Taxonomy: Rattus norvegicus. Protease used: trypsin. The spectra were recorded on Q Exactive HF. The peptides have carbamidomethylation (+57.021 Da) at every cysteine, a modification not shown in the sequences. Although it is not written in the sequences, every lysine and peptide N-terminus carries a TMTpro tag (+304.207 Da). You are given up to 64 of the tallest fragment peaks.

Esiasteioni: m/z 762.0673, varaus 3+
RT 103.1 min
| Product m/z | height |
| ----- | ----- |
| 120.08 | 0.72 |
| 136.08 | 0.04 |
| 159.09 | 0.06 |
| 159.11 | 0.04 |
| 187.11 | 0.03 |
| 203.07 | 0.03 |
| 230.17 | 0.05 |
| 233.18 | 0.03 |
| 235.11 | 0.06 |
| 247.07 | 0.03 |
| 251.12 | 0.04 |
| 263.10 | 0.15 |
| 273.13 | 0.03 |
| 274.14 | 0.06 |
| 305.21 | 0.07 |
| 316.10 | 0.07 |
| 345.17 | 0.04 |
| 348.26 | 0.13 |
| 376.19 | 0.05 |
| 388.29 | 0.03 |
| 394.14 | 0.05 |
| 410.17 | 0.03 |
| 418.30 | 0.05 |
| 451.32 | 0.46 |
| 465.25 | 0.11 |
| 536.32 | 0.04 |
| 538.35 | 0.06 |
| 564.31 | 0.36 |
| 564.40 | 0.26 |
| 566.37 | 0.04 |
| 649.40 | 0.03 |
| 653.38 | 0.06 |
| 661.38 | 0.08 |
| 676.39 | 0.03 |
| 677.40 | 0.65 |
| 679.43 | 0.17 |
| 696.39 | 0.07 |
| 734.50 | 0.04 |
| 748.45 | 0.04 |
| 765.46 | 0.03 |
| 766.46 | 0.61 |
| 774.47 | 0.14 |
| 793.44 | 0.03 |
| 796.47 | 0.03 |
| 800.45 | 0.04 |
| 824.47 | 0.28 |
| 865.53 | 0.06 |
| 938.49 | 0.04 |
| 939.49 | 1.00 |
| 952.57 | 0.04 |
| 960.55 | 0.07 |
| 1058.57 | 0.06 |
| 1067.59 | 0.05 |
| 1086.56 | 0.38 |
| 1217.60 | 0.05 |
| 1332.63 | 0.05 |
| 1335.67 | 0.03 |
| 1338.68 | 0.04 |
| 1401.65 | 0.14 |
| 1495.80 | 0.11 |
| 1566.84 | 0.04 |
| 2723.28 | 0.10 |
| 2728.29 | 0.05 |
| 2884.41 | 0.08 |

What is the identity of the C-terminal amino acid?
Lysine, symbol K.

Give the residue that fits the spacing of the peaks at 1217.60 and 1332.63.
The peaks are 115.03 apart, matching aspartate (D) with residue mass 115.03.

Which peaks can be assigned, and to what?
120.08 (immonium F), 159.11 (internal SV-CO), 187.11 (internal SV), 203.07 (internal DS), 235.11 (internal FD-CO), 247.07 (internal MD), 263.10 (internal FD), 305.21 (whole tag), 376.19 (internal LFD), 394.14 (internal DFM), 410.17 (internal FDF), 451.32 (y1), 465.25 (b1), 536.32 (a2), 564.31 (b2), 564.40 (y2), 649.40 (a3), 677.40 (b3), 679.43 (y3), 748.45 (y4-H2O), 766.46 (y4), 796.47 (a4), 824.47 (b4), 865.53 (y5), 939.49 (b5), 952.57 (y6), 1058.57 (a6), 1067.59 (y7), 1086.56 (b6), 1217.60 (b7), 1332.63 (b8), 1401.65 (b9-H2O)

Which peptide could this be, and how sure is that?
{"CVLFDFMDSVSDLK": "99%"}